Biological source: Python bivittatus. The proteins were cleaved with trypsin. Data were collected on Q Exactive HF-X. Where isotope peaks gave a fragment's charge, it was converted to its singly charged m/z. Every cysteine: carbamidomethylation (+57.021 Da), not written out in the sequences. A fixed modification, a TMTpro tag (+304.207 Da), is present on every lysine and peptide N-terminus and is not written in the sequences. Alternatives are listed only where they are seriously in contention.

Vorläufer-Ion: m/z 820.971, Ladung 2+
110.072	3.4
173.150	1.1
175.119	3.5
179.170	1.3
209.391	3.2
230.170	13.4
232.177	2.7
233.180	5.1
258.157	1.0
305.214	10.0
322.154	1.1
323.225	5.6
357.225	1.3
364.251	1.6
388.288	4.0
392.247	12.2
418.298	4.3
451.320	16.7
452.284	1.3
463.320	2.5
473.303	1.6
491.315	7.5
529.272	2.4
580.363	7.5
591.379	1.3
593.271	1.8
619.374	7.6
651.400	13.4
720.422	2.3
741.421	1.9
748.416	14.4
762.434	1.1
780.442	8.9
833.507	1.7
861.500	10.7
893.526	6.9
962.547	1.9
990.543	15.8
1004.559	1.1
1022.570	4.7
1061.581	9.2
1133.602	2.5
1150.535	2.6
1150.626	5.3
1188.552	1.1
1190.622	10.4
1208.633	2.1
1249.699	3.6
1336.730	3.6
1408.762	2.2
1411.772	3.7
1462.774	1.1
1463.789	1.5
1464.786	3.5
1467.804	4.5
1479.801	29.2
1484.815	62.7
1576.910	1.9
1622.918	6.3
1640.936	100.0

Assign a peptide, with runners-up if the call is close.
SVQELEAEK
Probability: 99%
Other contenders: none

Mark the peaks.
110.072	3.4 ?
173.150	1.1 ?
175.119	3.5 ?
179.170	1.3 ?
209.391	3.2 ?
230.170	13.4 ?
232.177	2.7 ?
233.180	5.1 ?
258.157	1.0 ?
305.214	10.0 intact tag
322.154	1.1 ?
323.225	5.6 ?
357.225	1.3 ?
364.251	1.6 a1+
388.288	4.0 ?
392.247	12.2 b1+
418.298	4.3 ?
451.320	16.7 y1+
452.284	1.3 ?
463.320	2.5 a2+
473.303	1.6 b2-H2O+
491.315	7.5 b2+
529.272	2.4 ?
580.363	7.5 y2+
591.379	1.3 a3+
593.271	1.8 ?
619.374	7.6 b3+
651.400	13.4 y3+
720.422	2.3 a4+
741.421	1.9 ?
748.416	14.4 b4+
762.434	1.1 y4-H2O+
780.442	8.9 y4+
833.507	1.7 a5+
861.500	10.7 b5+
893.526	6.9 y5+
962.547	1.9 a6+
990.543	15.8 b6+
1004.559	1.1 y6-H2O+
1022.570	4.7 y6+
1061.581	9.2 b7+
1133.602	2.5 y7-NH3+
1150.535	2.6 ?
1150.626	5.3 y7+
1188.552	1.1 ?
1190.622	10.4 b8+
1208.633	2.1 ?
1249.699	3.6 y8+
1336.730	3.6 ?
1408.762	2.2 ?
1411.772	3.7 ?
1462.774	1.1 ?
1463.789	1.5 ?
1464.786	3.5 ?
1467.804	4.5 ?
1479.801	29.2 ?
1484.815	62.7 ?
1576.910	1.9 ?
1622.918	6.3 ?
1640.936	100.0 precursor+

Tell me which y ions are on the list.
y1, y2, y3, y4, y5, y6, y7 and y8.

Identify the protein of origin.
NAD(P) transhydrogenase, mitochondrial (LOC103052898, A0A9F2NHG5), residues 450 to 458.

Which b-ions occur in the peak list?
b1, b2, b3, b4, b5, b6, b7 and b8.

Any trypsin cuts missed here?
Missed sites: 0.